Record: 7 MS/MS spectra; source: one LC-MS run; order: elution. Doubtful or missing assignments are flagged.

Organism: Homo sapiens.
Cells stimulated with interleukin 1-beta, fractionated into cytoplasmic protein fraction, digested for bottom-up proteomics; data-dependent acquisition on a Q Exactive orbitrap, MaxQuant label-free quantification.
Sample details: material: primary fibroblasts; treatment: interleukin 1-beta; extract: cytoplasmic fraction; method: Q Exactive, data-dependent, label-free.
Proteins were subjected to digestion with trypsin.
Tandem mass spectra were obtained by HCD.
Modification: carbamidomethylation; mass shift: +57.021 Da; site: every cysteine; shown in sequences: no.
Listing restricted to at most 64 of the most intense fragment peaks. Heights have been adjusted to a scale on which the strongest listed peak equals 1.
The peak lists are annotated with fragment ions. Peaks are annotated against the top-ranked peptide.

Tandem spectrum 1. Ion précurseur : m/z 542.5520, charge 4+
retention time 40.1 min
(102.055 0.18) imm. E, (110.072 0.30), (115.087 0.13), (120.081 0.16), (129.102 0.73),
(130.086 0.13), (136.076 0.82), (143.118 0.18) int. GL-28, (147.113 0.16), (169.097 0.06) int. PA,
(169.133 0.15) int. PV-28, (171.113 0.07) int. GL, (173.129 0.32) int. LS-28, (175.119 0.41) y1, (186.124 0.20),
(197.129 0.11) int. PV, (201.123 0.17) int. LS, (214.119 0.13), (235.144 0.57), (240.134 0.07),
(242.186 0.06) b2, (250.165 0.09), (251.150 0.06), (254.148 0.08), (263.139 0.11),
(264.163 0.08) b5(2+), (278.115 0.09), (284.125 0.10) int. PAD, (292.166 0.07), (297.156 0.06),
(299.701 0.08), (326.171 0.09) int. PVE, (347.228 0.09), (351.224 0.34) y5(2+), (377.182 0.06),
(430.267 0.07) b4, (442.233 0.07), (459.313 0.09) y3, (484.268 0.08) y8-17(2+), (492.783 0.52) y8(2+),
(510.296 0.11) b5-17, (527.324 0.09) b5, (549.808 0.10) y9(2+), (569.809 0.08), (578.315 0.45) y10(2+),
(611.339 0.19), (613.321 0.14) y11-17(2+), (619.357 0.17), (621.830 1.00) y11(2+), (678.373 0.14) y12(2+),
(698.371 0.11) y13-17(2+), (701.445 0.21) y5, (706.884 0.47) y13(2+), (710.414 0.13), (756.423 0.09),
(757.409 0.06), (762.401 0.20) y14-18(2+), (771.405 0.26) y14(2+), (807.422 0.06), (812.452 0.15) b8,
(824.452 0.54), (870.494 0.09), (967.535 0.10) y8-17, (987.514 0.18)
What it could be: {"LKTSPVEGLSGNPADLEKRR": "near certain, 99%"}
Chemical formula: C92H159N29O31; Bonds covered: 13 of 19; Protein match: Plasma membrane calcium-transporting ATPase 4 (ATP2B4, P23634); Order taken from the database: L1-K2, T3-S4, P13-D15, L16-E17, K18-R19

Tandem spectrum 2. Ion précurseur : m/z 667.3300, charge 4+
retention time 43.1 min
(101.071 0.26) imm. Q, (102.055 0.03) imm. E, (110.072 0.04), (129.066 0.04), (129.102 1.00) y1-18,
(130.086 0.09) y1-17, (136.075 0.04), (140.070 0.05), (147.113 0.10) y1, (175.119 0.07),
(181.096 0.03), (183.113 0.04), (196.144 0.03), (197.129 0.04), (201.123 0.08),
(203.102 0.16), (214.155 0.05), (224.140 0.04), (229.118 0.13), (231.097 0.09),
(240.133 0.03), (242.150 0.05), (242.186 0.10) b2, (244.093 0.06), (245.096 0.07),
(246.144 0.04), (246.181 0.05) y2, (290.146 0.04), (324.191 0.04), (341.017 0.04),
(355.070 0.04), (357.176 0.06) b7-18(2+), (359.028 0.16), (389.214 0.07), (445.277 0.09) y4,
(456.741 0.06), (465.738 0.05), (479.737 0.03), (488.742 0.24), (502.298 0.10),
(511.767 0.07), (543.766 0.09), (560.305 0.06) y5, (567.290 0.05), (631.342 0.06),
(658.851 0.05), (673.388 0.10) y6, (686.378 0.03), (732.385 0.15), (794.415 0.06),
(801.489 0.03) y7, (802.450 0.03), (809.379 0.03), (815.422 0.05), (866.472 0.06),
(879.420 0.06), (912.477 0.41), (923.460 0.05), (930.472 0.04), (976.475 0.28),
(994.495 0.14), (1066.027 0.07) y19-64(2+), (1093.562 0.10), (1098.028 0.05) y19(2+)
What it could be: {"LKTEGSDLCDRVSEM[Oxidation]QKLDAQVK": "very likely, 90%"}
Chemical formula: C109H188N32O41S2; Bonds covered: 8 of 22; Protein match: Dolichyl-diphosphooligosaccharide--protein glycosyltransferase subunit 1 (RPN1, P04843); Order taken from the database: L1-K2, T3-E4, G5-Q16, A20-Q21

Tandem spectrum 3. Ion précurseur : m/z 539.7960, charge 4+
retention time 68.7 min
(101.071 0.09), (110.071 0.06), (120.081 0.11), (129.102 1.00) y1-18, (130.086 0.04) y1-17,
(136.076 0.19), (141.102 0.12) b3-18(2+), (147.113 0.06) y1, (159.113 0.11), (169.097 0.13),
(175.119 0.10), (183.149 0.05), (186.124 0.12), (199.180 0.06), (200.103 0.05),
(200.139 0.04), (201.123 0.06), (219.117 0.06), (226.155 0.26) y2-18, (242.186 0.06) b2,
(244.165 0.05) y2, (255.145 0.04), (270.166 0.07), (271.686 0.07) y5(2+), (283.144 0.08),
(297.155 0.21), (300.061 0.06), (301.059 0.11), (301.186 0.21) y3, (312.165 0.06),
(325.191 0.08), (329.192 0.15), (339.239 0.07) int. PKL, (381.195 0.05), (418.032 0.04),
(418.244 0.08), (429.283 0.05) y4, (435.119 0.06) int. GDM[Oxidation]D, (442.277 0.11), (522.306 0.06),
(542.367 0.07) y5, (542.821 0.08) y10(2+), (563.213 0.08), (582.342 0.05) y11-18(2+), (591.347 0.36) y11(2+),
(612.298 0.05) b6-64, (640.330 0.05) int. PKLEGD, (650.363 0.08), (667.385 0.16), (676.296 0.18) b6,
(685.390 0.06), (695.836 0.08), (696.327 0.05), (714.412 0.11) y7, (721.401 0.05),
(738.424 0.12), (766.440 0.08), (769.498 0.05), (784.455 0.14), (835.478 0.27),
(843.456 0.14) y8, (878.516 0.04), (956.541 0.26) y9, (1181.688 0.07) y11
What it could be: {"IKGDM[Oxidation]DISVPKLEGDLKGPK": "near certain, 99%"}
Chemical formula: C94H162N24O31S; Bonds covered: 12 of 19; Protein match: Neuroblast differentiation-associated protein AHNAK (AHNAK, Q09666); Order taken from the database: I1-K2, G3-D6, I7-V9, G14-D15

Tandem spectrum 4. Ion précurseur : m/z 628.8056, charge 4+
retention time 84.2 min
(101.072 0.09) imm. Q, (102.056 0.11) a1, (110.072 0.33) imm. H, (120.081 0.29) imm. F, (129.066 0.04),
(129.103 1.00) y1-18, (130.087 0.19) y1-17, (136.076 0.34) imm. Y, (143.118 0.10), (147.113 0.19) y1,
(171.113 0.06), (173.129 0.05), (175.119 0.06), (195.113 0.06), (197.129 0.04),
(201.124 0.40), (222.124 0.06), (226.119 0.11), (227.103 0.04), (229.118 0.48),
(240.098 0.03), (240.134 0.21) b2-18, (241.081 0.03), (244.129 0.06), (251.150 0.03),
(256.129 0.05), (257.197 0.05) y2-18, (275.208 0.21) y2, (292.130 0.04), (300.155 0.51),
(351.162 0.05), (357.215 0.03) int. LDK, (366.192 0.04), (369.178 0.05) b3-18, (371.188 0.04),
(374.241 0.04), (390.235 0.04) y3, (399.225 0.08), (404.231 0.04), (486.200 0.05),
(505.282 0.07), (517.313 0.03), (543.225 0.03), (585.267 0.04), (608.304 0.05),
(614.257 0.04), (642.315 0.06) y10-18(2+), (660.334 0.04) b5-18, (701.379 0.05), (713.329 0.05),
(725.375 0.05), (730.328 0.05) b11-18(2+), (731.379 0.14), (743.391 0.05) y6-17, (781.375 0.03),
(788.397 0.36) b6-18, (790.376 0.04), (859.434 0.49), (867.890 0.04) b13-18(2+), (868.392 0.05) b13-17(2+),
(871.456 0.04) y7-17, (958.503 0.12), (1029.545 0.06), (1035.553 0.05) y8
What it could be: {"EKEKYQEEFEHFQQELDKK": "toss-up, 60%"}

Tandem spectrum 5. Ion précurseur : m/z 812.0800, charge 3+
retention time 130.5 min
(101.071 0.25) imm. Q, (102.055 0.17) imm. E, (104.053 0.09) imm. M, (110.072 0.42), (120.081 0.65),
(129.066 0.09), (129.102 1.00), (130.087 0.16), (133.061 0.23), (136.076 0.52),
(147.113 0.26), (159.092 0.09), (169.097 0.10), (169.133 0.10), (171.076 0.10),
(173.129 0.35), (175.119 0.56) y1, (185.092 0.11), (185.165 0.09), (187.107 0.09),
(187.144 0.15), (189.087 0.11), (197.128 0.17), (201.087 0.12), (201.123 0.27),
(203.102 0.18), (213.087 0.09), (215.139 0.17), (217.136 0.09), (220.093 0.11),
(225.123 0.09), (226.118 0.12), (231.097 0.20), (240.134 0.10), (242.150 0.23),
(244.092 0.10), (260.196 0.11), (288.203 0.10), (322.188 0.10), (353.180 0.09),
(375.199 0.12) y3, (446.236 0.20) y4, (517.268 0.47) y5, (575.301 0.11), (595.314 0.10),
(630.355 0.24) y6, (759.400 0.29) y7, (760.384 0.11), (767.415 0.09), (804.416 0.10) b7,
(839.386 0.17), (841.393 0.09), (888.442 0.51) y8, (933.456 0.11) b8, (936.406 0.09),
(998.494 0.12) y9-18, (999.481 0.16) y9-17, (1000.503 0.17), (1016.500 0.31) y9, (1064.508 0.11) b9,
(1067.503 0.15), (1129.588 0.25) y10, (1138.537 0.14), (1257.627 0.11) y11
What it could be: {"KLKSM[Oxidation]EAEMIQLQEELAAAER": "likely, 80%", "KLKSMEAEM[Oxidation]IQLQEELAAAER": "long shot, 15%"}
Protein match: Myosin-9 (MYH9, P35579)

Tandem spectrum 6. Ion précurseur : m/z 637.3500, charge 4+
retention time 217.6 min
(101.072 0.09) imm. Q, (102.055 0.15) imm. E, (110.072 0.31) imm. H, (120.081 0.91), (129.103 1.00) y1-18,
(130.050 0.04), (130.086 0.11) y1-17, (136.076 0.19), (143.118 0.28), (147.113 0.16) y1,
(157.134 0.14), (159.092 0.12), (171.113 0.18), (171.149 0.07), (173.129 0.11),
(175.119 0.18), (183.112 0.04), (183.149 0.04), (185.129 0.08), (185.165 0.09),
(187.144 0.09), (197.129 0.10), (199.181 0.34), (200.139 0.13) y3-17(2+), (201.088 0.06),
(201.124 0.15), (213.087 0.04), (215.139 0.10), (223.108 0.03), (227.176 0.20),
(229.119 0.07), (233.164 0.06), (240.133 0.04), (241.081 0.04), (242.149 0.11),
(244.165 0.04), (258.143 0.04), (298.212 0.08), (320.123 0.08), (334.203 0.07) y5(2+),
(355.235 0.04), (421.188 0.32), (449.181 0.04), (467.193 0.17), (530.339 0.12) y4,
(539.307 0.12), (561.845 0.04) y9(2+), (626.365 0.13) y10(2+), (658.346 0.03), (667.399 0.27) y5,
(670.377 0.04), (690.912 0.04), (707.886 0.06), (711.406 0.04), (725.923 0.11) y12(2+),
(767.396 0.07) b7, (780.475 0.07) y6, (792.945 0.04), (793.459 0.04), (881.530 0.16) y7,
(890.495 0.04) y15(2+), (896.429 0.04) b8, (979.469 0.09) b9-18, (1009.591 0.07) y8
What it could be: {"[Gln->pyro-Glu]-QDLKGLEETVAKELQTLHNLRK": "very likely, 90%"}
Chemical formula: C111H188N32O36; Bonds covered: 11 of 21; Protein match: Kinesin-1 heavy chain (KIF5B, P33176); Order taken from the database: Q1-E7, T9-V10, A11-K12, N19-R21

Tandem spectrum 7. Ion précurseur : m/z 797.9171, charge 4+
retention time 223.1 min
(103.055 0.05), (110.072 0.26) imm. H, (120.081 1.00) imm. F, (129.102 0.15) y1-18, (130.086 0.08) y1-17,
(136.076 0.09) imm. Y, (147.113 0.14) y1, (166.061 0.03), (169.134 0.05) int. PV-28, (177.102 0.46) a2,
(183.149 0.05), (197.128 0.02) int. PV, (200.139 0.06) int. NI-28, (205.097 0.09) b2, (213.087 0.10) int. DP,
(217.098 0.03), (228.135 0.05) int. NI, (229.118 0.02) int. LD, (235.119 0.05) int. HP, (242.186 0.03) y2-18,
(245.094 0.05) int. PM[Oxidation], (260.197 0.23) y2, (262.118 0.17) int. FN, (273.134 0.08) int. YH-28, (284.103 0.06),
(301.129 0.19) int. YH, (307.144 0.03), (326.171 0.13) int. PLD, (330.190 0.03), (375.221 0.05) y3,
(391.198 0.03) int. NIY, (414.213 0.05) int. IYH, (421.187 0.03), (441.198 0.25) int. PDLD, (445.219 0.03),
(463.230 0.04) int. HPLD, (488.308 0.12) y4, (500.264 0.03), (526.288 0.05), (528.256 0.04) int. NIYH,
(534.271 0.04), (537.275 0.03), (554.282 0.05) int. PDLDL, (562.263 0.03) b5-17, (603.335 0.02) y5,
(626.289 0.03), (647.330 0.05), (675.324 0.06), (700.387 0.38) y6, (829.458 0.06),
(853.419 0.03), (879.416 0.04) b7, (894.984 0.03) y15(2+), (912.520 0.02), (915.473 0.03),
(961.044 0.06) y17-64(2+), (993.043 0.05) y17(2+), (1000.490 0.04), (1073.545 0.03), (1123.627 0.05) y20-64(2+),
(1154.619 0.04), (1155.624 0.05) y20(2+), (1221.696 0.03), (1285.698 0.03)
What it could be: {"GFFNIYHPLDPVAYRLEPM[Oxidation]IVPDLDLK": "very likely, 90%"}
Chemical formula: C151H226N34O40S; Bonds covered: 10 of 26; Protein match: SEC23-interacting protein (SEC23IP, Q9Y6Y8); Order taken from the database: G1-F2, F3-H7, P8-D10, P11-V12, A13-V21